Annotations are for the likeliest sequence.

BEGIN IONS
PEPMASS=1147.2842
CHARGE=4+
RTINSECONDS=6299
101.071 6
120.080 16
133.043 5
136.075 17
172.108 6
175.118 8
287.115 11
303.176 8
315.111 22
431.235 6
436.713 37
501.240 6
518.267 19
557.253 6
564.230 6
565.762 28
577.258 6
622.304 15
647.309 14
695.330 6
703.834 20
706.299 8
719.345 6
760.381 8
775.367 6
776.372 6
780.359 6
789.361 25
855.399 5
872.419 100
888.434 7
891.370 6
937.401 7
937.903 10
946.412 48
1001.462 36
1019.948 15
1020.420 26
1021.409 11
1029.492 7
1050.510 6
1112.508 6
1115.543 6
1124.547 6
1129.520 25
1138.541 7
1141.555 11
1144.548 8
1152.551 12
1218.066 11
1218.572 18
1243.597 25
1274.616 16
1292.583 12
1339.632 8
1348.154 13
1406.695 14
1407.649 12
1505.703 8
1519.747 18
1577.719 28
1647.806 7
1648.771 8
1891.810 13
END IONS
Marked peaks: 872.419 = y7 | 946.412 = y16++ | 436.713 = y7++ | 565.762 = b10++ | 1577.719 = y13 | 1129.520 = y9 | 1243.597 = b11 | 789.361 = y13++ | 315.111 = internal PGC[+57.0215] | 703.834 = b12++ | 518.267 = y4 | 1218.572 = b22++ M+1 | 1519.747 = b13 | 136.075 = imm Y | 120.080 = imm F | 1274.616 = b23++ | 1019.948 = y17++ | 622.304 = b11++ | 647.309 = y5 | 1891.810 = y16 | 1348.154 = b24++ | 1152.551 = b21++ | 1292.583 = y10 | 1218.066 = b22++ | 937.903 = y16-NH3++ | 760.381 = b13++ | 303.176 = y2 | 175.118 = y1 | 706.299 = internal PSTYQE | 1339.632 = b24-NH3++ | 937.401 = y16-H2O++ | 888.434 = b15++ | 1647.806 = b14 | 776.372 = b7 | 695.330 = b12-NH3++ | 1050.510 = b19++ | 1112.508 = b10-H2O | 501.240 = b9++ | 577.258 = internal PSTYQ | 775.367 = y6 | 719.345 = b6 | 101.071 = imm Q | 431.235 = y3 | 557.253 = b10-NH3++ | 780.359 = y13-H2O++ | 133.043 = imm C(cam) | 855.399 = b8-H2O
Call: RPSYTNGPQEIYIQQGN[-17.0265]GIFGMIFPGC[+57.0215]PSTYQEPQESQQR
Confidence: 65%
Also possible: RPSYTNGPQEIYIQQ[-17.0265]GNGIFGMIFPGC[+57.0215]PSTYQEPQESQQR 5%
Measured neutral mass: 4585.108 Da

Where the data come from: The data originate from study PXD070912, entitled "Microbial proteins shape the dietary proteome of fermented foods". Bead-beating lysis in 5% SDS, S-Trap digestion with trypsin, 1 µg peptides on 75 cm PepMap C18 nanoLC, 140 min gradient, Orbitrap Exploris 480 DDA top-15. Conditions of this sample: material: tempeh; extract: SDS lysate, S-Trap tryptic peptides. The peptides result from digestion with trypsin. The instrument in this experiment was Orbitrap Exploris 480; ions were fragmented by HCD.